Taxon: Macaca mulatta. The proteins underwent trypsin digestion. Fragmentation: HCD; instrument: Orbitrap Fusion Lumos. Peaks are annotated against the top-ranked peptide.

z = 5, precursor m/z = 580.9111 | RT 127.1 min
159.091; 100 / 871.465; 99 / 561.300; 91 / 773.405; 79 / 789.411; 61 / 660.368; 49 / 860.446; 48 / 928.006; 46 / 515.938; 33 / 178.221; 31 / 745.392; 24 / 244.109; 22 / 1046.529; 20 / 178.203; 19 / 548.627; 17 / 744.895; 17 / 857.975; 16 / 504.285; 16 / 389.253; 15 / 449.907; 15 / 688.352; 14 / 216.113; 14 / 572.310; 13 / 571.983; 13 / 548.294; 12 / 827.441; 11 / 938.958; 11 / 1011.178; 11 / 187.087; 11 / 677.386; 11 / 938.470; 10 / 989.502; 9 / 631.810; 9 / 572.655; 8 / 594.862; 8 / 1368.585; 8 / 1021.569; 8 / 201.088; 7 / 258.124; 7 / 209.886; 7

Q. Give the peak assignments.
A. 389.253: y3, 561.300: y5, 660.368: y6, 789.411: y7, 860.446: y8, 1046.529: y9, 631.810: b11++, 688.352: b12++, 744.895: b13++, 773.405: b14++, 515.938: b14+++, 548.294: b15+++, 871.465: b16++, 928.006: b17++, 201.088: internal AE, 258.124: internal WA, 159.091: Imm-W, 548.627: b15+++ 13C, 745.392: b13++ 13C

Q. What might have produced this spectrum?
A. KERGPEEEHLGILGPVIWAEVGDTIR (prob. 99%)

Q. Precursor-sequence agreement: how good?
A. Computed m/z 580.9111, giving 0.0 ppm error.

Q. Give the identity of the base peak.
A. The m/z 159.091 peak is Imm-W, meaning the immonium ion of tryptophan.

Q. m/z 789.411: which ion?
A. At m/z 789.411: y7, corresponding to the last 7 residues (EVGDTIR), charge 1+.